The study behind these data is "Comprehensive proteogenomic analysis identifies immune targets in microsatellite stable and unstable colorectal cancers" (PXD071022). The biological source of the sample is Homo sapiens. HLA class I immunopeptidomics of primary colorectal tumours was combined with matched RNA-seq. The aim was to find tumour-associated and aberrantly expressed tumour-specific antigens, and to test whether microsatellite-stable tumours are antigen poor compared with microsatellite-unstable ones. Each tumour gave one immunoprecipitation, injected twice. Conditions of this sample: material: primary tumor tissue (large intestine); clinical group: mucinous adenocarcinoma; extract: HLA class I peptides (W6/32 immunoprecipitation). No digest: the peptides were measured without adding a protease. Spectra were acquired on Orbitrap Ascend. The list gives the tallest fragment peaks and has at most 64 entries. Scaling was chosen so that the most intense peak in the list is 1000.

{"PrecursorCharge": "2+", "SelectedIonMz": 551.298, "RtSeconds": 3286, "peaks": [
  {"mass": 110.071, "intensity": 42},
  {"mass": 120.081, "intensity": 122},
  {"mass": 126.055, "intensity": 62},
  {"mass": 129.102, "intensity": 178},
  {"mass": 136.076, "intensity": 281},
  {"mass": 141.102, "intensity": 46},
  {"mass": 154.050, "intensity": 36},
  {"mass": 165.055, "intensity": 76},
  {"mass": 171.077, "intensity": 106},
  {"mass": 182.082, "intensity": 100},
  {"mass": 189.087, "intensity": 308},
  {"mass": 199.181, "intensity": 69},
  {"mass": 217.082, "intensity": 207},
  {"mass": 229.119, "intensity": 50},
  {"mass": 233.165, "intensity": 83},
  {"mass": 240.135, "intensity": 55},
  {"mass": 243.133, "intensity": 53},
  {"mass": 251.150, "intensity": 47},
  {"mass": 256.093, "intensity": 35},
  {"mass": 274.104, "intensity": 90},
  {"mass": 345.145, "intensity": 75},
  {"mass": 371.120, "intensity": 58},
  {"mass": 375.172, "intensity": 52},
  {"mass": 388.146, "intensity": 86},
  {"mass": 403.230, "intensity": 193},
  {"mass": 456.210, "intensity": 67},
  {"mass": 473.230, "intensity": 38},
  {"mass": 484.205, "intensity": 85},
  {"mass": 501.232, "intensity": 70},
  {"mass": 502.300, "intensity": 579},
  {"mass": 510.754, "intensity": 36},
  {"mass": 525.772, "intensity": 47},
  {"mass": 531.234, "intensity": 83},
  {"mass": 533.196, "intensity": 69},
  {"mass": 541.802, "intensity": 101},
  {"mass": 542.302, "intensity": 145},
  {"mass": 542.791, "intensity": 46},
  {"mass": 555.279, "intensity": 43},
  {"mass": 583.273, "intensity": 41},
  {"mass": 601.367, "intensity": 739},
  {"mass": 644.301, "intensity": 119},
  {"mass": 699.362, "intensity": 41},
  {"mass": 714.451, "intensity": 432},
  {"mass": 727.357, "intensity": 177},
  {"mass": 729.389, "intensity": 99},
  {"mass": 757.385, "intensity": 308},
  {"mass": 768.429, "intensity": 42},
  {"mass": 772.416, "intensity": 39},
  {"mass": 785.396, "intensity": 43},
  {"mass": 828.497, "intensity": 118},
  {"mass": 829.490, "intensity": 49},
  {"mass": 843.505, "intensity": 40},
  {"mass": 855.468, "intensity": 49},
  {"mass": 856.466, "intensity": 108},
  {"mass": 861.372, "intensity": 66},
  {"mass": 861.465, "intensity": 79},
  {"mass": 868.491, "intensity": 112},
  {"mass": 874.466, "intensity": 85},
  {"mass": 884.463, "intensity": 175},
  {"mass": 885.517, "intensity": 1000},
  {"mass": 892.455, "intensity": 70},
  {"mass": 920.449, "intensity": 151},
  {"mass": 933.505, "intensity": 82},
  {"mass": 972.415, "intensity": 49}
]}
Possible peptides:
1. SEGNLVVREV (prob. 0.99)
Modified residues: none | Monoisotopic mass: 1100.5826 Da | Intensity explained: 53% | Residues the ladder does not order: S1-E2, E9-V10
Ion assignments:
ion	m/z
a2	189.087
b2	217.082
y2-H2O	229.119
b3-H2O	256.093
b3	274.104
b4-NH3	371.120
b4	388.146
y3	403.230
b5-NH3	484.205
b5	501.232
y4	502.300
precursor-NH3 2+	542.791
b6-NH3	583.273
y5	601.367
b7	699.362
y6	714.451
y7	828.497
b8	855.468
y8-NH3	868.491
y8	885.517